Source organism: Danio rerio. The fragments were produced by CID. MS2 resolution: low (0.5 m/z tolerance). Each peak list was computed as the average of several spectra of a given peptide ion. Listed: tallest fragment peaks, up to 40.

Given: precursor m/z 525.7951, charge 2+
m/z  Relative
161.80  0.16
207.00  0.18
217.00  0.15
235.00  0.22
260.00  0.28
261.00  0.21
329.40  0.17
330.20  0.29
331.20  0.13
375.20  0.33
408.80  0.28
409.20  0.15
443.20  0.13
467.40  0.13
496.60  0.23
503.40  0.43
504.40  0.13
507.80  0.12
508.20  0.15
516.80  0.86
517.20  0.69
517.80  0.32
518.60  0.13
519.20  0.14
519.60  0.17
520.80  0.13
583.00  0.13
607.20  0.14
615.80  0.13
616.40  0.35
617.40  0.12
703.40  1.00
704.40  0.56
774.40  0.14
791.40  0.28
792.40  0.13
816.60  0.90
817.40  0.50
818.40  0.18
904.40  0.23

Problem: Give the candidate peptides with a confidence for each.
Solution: FSLSLQDLK
Assignment confidence: almost certain, 99%

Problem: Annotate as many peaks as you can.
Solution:
- y2, 260.00
- y3, 375.20
- y4, 503.40
- y5, 616.40
- y6, 703.40
- y7, 816.60
- y7++, 408.80
- b2, 235.00
- b7, 791.40
- b8, 904.40
- b2-H2O, 217.00
- b3-H2O, 330.20
- b7-NH3, 774.40
- a2, 207.00
- p-H2O++, 516.80
- y4 isotope, 504.40
- y5 isotope, 617.40
- y6 isotope, 704.40
- b7 isotope, 792.40
- y7 isotope, 817.40